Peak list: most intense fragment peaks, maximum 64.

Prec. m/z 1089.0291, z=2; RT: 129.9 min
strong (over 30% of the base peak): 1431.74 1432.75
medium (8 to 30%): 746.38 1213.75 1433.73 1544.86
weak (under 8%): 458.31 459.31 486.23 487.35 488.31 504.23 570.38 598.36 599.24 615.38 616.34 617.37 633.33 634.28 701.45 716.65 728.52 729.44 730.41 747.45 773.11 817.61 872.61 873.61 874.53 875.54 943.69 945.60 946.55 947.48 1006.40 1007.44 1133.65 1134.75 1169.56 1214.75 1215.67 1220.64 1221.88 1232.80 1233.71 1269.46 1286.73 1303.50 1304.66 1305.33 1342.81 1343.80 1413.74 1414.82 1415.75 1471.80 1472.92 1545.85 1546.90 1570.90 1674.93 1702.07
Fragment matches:
- y4, 488.31
- y5 +E, 617.37
- y6 +L, 730.41
- y7 +S, 817.61
- y8 +G, 874.53
- y9 +A, 945.60
- y11 +GM, 1133.65
- y12 +S, 1220.64
- y14 +PN, 1431.74
- y15 +I, 1544.86
- y15^2, 773.11
- b5, 633.33
- b6 +I, 746.38
- y14-H2O, 1413.74
- b4-H2O, 486.23
- b5-H2O, 615.38
- b6-H2O, 728.52
- b6-NH3, 729.44
- b12-NH3, 1286.73
- b5+i, 634.28
- b6+i, 747.45
- y8+i, 875.54
- y9+i, 946.55
- y11+i, 1134.75
- y14+i, 1432.75
- y15+i, 1545.85
Putative peptide: ELNFEIPNSGMAGSLEEALR
Reliability: 99%
Modifications: none; Chemical formula: C93H149N25O33S; Monoisotopic mass: 2176.0470 Da; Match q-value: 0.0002; Protein: Carbamoyl-phosphate synthase (carB, Q6MPJ5); Taxon: Bdellovibrio bacteriovorus; Order taken from the database: E1-E5, P7-N8, G10-M11, E17-R20

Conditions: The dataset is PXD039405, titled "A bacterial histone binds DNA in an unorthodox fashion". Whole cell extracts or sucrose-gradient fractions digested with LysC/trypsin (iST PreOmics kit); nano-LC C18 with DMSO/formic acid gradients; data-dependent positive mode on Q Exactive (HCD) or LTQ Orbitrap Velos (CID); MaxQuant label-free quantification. Sample conditions: organism: Bdellovibrio bacteriovorus; material: cells; extract: sucrose gradient top fraction (soluble cytosolic proteins); method: LTQ Orbitrap Velos, CID, 120 min stepped gradient. Protease used: trypsin. The technique used to fragment the peptides was CID. Expect fragment mass errors of up to 0.5 m/z.